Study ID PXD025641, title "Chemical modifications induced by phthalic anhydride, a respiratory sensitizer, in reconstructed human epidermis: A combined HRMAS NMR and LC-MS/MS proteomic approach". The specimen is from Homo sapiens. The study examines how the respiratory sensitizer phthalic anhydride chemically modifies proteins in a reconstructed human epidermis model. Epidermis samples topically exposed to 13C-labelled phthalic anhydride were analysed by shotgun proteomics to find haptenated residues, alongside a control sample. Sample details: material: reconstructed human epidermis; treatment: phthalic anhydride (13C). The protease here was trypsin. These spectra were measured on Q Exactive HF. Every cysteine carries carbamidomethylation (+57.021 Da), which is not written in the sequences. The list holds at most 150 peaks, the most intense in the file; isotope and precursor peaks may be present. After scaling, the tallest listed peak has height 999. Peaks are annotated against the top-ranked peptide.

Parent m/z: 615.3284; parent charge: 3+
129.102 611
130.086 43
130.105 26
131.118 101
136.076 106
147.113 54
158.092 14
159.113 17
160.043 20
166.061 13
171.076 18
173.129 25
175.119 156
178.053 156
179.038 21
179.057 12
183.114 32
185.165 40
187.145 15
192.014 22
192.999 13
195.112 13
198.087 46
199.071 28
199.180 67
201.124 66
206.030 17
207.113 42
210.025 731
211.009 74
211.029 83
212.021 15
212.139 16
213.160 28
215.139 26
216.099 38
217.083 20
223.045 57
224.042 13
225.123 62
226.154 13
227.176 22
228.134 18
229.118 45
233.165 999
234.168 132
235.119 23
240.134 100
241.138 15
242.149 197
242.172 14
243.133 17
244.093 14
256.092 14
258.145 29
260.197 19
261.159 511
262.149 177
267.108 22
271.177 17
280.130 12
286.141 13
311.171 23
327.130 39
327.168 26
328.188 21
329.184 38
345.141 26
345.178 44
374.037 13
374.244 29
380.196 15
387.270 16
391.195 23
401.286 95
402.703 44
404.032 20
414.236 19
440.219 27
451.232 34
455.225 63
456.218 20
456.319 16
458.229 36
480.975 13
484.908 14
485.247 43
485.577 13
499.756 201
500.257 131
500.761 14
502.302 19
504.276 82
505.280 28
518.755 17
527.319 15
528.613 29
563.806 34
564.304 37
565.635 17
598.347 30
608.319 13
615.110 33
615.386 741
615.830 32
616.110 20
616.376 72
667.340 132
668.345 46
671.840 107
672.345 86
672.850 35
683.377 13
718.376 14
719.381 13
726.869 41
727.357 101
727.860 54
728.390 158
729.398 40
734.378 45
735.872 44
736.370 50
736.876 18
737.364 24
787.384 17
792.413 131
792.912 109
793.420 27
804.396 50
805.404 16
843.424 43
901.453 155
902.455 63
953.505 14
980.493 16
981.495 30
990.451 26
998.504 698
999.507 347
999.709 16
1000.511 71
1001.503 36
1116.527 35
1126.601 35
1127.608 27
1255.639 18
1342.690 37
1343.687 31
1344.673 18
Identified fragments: 175.119 = y1, 262.149 = y2, 391.195 = y3, 504.276 = y4, 667.340 = y5, 804.396 = y6, 402.703 = y6^2+, 901.453 = y7, 451.232 = y7^2+, 998.504 = y8, 499.756 = y8^2+, 1126.601 = y9, 563.806 = y9^2+, 1255.639 = y10, 671.840 = y11^2+, 735.872 = y12^2+, 792.413 = y13^2+, 528.613 = y13^3+, 261.159 = b2, 374.244 = b3, 502.302 = b4, 718.376 = b6, 158.092 = y1-17, 980.493 = y8-18, 726.869 = y12-18^2+, 727.357 = y12-17^2+, 233.165 = a2, 195.112 = PP internal, 198.087 = QS-18 internal, 199.071 = SE-18 internal, 199.180 = II-28 internal, 215.139 = LE-28 internal, 216.099 = QS internal, 217.083 = SE internal, 225.123 = LE-18 internal, 226.154 = KP internal, 227.176 = II internal, 235.119 = PH internal, 240.134 = EK-18 internal, 242.149 = IQ internal, 243.133 = LE internal, 258.145 = EK internal, 311.171 = IQS-18 internal, 327.130 = QSE-18 internal, 327.168 = SEK-18 internal, 329.184 = IQS internal, 345.141 = QSE internal, 345.178 = SEK internal, 608.319 = PPHYL internal, 737.364 = PPHYLE internal, 136.076 = imm Y, 234.168 = a2 isotope, 241.138 = EK-18 internal isotope, 500.257 = y8^2+ isotope, 500.761 = y8^2+ 2nd isotope, 505.280 = y4 isotope, 564.304 = y9^2+ isotope, 668.345 = y5 isotope, 672.345 = y11^2+ isotope, 672.850 = y11^2+ 2nd isotope, 719.381 = b6 isotope, 727.860 = y12-17^2+ isotope, 736.370 = y12^2+ isotope, 736.876 = y12^2+ 2nd isotope, 792.912 = y13^2+ isotope, 793.420 = y13^2+ 2nd isotope, 805.404 = y6 isotope, 902.455 = y7 isotope, 999.507 = y8 isotope, 1000.511 = y8 2nd isotope, 1127.608 = y9 isotope
Interpretation: FIIQSEKPPHYLESR, secure
Modified residues: none; Elemental formula: C85H130N22O24; Theoretical neutral mass: 1842.9628 Da; Mass error: +0.3 ppm; Matched intensity: 58%; Bonds covered: 13 of 14; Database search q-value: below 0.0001; Source protein: Insulin-degrading enzyme (IDE, P14735); Protein positions: 848-862; Protein's organism: Homo sapiens; Measured neutral mass: 1842.963 Da; Stretches of unproven order: F1-I2